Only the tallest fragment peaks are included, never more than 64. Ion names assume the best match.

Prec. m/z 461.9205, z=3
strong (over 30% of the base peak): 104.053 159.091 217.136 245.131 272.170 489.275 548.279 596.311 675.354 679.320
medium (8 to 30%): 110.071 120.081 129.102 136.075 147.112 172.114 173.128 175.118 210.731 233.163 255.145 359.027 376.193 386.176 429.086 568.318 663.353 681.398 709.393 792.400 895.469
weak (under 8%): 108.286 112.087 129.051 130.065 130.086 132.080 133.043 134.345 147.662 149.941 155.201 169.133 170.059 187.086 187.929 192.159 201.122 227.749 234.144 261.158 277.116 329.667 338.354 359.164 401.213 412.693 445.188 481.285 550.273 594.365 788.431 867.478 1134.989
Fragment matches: y1 +R = 175.118 | y3 +NS = 376.193 | y4 +I = 489.275 | y5 +W = 675.354 | y6 +I = 788.431 | b3 +DNR = 386.176 | b5 +PI = 596.311 | b6 +I = 709.393 | b7 +W = 895.469 | y3-17 = 359.164 | y5-17^2+ = 329.667 | a5 = 568.318 | a6 = 681.398 | a7 = 867.478 | internal NRPI = 481.285 | immonium R-17 = 112.087 | immonium W = 159.091
Plausible peptides:
1) DNRPIIWINSR [almost certain, 99%]
PTMs: none
Molecular formula: C61H98N20O17
Calculated mass: 1382.7419 Da
Explained intensity: 33%
Backbone bonds with an ion: 6 of 10
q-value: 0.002
Source protein: Biliverdin reductase A-like (LOC116290024, A0A6P8HCP8)
Position in protein: 209-219
Order not shown by the fragments: D1-R3, P4-I5, N9-S10

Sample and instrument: Organism of origin: Actinia fragacea. The proteins were cleaved with trypsin. These spectra were measured on Q Exactive HF.